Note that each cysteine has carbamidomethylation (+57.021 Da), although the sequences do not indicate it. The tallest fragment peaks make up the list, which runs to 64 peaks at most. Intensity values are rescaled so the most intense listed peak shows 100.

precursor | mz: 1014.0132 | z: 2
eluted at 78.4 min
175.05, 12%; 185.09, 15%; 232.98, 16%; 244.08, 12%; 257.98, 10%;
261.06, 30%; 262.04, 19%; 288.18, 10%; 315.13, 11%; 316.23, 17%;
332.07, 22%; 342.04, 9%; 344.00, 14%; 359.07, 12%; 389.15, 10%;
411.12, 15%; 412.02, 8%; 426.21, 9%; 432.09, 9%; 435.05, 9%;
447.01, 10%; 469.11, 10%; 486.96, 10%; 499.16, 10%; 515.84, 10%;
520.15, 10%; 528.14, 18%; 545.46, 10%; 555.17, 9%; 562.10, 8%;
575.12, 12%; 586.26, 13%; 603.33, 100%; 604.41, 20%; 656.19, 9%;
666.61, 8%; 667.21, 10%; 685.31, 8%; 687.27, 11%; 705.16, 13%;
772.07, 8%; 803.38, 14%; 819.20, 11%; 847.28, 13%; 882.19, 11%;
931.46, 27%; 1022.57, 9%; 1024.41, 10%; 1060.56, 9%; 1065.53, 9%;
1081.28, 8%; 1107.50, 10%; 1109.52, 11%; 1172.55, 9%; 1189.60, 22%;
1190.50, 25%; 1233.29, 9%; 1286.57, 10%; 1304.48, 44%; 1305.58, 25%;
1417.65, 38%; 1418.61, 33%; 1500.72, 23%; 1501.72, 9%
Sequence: TTFLM[+15.9949]IDEEQTVPFALR
Match confidence: 99%
Could also be: none close
PTMs: oxidation on M5; Elemental formula: C91H143N21O29S; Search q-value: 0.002; Precursor neutral mass: 2026.012 Da; Order taken from the database: T1-M5, T11-V12, P13-F14, L16-R17
Explained peaks:
  603.33 y5
  1304.48 y11
  1417.65 y12
  1418.61 y12 isotope
  931.46 y8
  1305.58 y11 isotope
  332.07 b3-H2O
  1189.60 y10
  604.41 y5 isotope
  185.09 b2-H2O
  803.38 y7
  586.26 y5-NH3 or y10-H2O 2+
  359.07 y3
  175.05 y1 or a2
  1286.57 y11-H2O
  288.18 y2
  1060.56 y9
  1172.55 y10-NH3
  685.31 y6-NH3

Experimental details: The peptides result from digestion with trypsin. The experiment used HCD for fragmentation. Expect fragment mass errors of up to 0.5 m/z.